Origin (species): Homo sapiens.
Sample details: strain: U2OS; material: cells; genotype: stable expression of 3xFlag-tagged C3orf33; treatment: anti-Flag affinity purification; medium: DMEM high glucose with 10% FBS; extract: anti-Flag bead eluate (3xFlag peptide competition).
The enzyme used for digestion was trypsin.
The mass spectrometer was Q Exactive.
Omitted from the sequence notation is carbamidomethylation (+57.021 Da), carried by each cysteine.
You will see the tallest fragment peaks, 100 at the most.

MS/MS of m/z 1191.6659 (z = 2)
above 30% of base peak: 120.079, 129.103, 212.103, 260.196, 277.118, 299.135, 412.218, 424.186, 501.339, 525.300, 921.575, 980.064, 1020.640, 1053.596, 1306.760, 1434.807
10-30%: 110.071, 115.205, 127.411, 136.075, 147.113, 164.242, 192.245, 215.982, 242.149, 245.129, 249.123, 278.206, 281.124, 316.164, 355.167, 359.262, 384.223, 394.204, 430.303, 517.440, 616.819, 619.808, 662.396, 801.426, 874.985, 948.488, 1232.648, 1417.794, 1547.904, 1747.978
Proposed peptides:
- FEFPNSLIQSQAVGHLIAAVLK (prob. 0.99)
Modified residues: none; Calculated monoisotopic mass: 2381.3107 Da; Bond coverage: 12 of 21; Organism: Homo sapiens
Fragment ions:
* 277.12 = b2
* 120.08 = immonium F
* 299.14 = internal PNS
* 212.10 = internal PN
* 1306.76 = y13
* 980.06 = y19(2+)
* 260.20 = y2
* 412.22 = internal PNSL
* 921.58 = y9
* 501.34 = y5
* 1020.64 = y10
* 525.30 = internal PNSLI
* 424.19 = b3
* 1434.81 = y14
* 129.10 = y1-H2O
* 1053.60 = y20(2+)
* 1417.79 = y14-NH3
* 1547.90 = y15
* 430.30 = y4
* 281.12 = internal PNS-H2O
* 359.26 = y3
* 242.15 = internal IQ
* 249.12 = a2
* 110.07 = immonium H
* 147.11 = y1
* 948.49 = b8